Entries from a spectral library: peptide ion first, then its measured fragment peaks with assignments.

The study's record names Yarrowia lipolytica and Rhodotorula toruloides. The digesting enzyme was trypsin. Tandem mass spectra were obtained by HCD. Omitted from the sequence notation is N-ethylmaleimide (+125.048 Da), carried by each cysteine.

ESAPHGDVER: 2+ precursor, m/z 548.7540
110.070	2	Imm-H
131.776	2	?
135.164	3	?
151.616	2	?
151.684	2	?
171.074	3	?
175.117	9	y1
178.320	8	?
199.071	4	b2-18
207.121	3	internal PH-28
217.080	3	b2
235.118	5	internal PH
270.107	4	b3-18
273.555	3	?
286.174	3	?
340.076	3	?
356.671	22	y6^2
361.661	10	?
396.192	18	y7-18^2
403.227	9	y3
405.197	61	y7^2
440.715	15	y8^2
476.222	3	?
484.233	9	y9^2
520.289	9	?
522.228	4	b5
530.745	9	?
531.254	4	?
539.747	100	parent-18^2
575.276	27	y5
651.301	3	?
712.338	13	y6
809.385	29	y7
880.423	4	y8
934.127	3	?
Assignment confidence: 99%